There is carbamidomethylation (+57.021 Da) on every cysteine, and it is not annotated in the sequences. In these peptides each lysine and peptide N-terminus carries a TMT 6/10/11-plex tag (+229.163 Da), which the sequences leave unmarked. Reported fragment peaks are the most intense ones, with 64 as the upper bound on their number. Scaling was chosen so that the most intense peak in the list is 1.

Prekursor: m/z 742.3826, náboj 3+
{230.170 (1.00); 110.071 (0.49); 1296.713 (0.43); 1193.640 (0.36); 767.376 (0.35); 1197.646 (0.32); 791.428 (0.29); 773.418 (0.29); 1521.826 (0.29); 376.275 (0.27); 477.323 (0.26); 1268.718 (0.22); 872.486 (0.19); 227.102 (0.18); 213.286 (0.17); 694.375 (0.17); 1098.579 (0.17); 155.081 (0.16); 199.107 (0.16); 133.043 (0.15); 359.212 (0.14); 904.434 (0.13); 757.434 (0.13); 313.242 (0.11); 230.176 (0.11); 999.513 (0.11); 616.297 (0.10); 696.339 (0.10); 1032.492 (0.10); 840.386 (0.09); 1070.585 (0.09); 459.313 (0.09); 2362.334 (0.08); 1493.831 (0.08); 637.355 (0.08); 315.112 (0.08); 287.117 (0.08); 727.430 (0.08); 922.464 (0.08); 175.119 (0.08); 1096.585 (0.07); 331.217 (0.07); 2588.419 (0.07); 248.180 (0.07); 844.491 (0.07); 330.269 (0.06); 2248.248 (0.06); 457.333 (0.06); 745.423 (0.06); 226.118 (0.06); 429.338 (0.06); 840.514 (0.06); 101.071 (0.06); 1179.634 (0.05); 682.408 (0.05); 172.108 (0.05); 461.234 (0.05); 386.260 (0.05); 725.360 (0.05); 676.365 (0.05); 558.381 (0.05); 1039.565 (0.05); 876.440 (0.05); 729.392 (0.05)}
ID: DYSTAHQPGPNAPLSWVR
Estimated probability: 0.90
Theoretical neutral mass: 2224.1228 Da; Mass error: +1.4 ppm; Cleavages seen: 8 of 17; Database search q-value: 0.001; Protein: Chitinase domain-containing protein 1 (CHID1, Q9BWS9); Species: Homo sapiens; Neutral mass: 2224.126 Da; Residues the ladder does not order: D1-T4, P10-A12, P13-V17
Interpreted peaks:
{230.170 (1.00) (cleaved tag); 110.071 (0.49) (immonium H); 1296.713 (0.43) (unknown); 1193.640 (0.36) (y11); 767.376 (0.35) (b5); 1197.646 (0.32) (unknown); 791.428 (0.29) (unknown); 773.418 (0.29) (unknown); 1521.826 (0.29) (unknown); 376.275 (0.27) (unknown); 477.323 (0.26) (unknown); 1268.718 (0.22) (unknown); 872.486 (0.19) (unknown); 227.102 (0.18) (unknown); 213.286 (0.17) (unknown); 694.375 (0.17) (unknown); 1098.579 (0.17) (unknown); 155.081 (0.16) (unknown); 199.107 (0.16) (unknown); 133.043 (0.15) (unknown); 359.212 (0.14) (unknown); 904.434 (0.13) (b6); 757.434 (0.13) (y6); 313.242 (0.11) (unknown); 230.176 (0.11) (unknown); 999.513 (0.11) (unknown); 616.297 (0.10) (unknown); 696.339 (0.10) (b4); 1032.492 (0.10) (b7); 840.386 (0.09) (unknown); 1070.585 (0.09) (unknown); 459.313 (0.09) (unknown); 2362.334 (0.08) (unknown); 1493.831 (0.08) (unknown); 637.355 (0.08) (unknown); 315.112 (0.08) (unknown); 287.117 (0.08) (unknown); 727.430 (0.08) (unknown); 922.464 (0.08) (unknown); 175.119 (0.08) (y1); 1096.585 (0.07) (y10); 331.217 (0.07) (unknown); 2588.419 (0.07) (unknown); 248.180 (0.07) (unknown); 844.491 (0.07) (unknown); 330.269 (0.06) (unknown); 2248.248 (0.06) (unknown); 457.333 (0.06) (unknown); 745.423 (0.06) (unknown); 226.118 (0.06) (unknown); 429.338 (0.06) (unknown); 840.514 (0.06) (unknown); 101.071 (0.06) (immonium Q); 1179.634 (0.05) (unknown); 682.408 (0.05) (unknown); 172.108 (0.05) (unknown); 461.234 (0.05) (unknown); 386.260 (0.05) (unknown); 725.360 (0.05) (unknown); 676.365 (0.05) (unknown); 558.381 (0.05) (unknown); 1039.565 (0.05) (y9); 876.440 (0.05) (a6); 729.392 (0.05) (unknown)}

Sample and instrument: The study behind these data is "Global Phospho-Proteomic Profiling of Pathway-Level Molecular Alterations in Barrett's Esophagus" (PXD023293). The sample was taken from Homo sapiens. Experimental condition: material: esophageal biopsy; multiplexed: Barrett's esophagus, paired adjacent normal and non-Barrett's control biopsies. Proteins were digested with trypsin. For these measurements the instrument was Q Exactive HF-X. These are deconvoluted peaks, so an ion of higher charge, the precursor included, can appear at its 1+ m/z.